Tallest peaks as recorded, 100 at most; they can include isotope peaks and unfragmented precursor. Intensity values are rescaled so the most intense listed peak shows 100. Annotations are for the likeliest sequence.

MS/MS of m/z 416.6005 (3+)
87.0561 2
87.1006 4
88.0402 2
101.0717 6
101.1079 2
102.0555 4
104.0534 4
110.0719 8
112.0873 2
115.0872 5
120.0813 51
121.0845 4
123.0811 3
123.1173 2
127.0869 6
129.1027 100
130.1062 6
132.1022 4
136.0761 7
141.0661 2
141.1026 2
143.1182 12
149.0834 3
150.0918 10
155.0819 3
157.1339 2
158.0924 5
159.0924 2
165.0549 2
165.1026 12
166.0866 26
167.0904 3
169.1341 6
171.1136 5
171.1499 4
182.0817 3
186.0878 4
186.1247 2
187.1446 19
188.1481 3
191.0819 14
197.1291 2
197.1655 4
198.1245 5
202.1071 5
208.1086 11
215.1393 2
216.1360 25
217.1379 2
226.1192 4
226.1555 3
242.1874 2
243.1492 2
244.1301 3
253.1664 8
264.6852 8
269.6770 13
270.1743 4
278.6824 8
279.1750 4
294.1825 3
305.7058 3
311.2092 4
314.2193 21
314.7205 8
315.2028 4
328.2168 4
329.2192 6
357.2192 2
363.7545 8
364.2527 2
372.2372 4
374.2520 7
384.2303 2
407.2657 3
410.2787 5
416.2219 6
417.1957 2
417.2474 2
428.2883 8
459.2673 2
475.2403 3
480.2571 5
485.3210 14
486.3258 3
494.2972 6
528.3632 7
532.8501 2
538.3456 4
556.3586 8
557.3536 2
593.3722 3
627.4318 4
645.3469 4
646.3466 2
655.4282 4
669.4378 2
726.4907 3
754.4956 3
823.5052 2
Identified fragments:
* 101.1079 = imm(K)
* 112.0873 = imm(R-NH3)
* 120.0813 = imm(F)
* 121.0845 = imm(F) isotope
* 127.0869 = b2-NH3++
* 166.0866 = y1+
* 167.0904 = y1+ isotope
* 253.1664 = b2-NH3+
* 269.6770 = b5-H2O++
* 278.6824 = b5++
* 279.1750 = y2+
* 311.2092 = int(SKL-H2O)
* 315.2028 = int(VSK)
* 328.2168 = b6++
* 329.2192 = int(SKL)
* 372.2372 = int(RSK)
* 407.2657 = y3+
* 428.2883 = int(VSKL)
* 485.3210 = b4+
* 486.3258 = b4+ isotope
* 494.2972 = y4+
* 528.3632 = a5+
* 532.8501 = b10-H2O++
* 538.3456 = b5-H2O+
* 556.3586 = b5+
* 593.3722 = y5+
* 627.4318 = a6+
* 655.4282 = b6+
* 754.4956 = b7+
Match: LRSKAVVSKLF - secure, 99%
Chemical formula: C58H102N16O14
Monoisotopic mass: 1246.7761 Da
Species: Nitrospira moscoviensis
Precursor neutral mass: 1246.780 Da
Stretches of unproven order: L1-K4

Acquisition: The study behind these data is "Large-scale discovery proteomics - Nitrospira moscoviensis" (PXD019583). This one is from Nitrospira moscoviensis. Conditions of this sample: strain: M-1; genome: NZ_CP011801.1; material: cells; medium: NOB mineral salts medium with nitrite; setting: membrane bioreactor, steady state; extract: membrane protein fraction (DDM solubilised). The protease used was chymotrypsin. Instrument used: Q Exactive.